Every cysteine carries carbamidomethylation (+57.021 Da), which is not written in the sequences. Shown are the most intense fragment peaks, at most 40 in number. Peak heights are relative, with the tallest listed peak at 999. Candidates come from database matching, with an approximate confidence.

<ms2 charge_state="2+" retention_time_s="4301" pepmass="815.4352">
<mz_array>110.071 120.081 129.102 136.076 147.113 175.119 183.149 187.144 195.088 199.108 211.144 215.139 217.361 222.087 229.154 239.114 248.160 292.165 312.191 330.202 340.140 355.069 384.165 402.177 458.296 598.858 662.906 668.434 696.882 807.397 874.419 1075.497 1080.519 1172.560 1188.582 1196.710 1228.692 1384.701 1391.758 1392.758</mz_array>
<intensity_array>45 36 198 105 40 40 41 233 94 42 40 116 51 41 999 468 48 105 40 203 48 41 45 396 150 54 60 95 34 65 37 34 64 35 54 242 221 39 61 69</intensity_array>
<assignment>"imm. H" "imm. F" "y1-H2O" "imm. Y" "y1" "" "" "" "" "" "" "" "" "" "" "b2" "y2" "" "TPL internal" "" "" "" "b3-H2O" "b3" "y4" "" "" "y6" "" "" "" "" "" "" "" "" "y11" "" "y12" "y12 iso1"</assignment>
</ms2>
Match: THYPSQFTPLPLTK
ID confidence: fairly high, 90%
Close rivals: none in contention
Modified residues: none | Elemental formula: C77H116N18O21 | Precursor error: -0.2 ppm | Bond coverage: 6 of 13 | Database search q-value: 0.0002 | From protein: N-methyltransferase (A0A0F7SGA3)

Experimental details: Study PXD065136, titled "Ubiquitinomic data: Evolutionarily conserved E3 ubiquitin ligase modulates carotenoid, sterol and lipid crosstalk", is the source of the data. Derived from Phaffia rhodozyma. The sample: strain: CBS 6938; genotype: wild type; material: cells; time: 12 h culture; extract: K-ε-GG ubiquitin remnant peptide enrichment. The digest was prepared with trypsin. The instrument in this experiment was Q Exactive HF-X; ions were fragmented by HCD.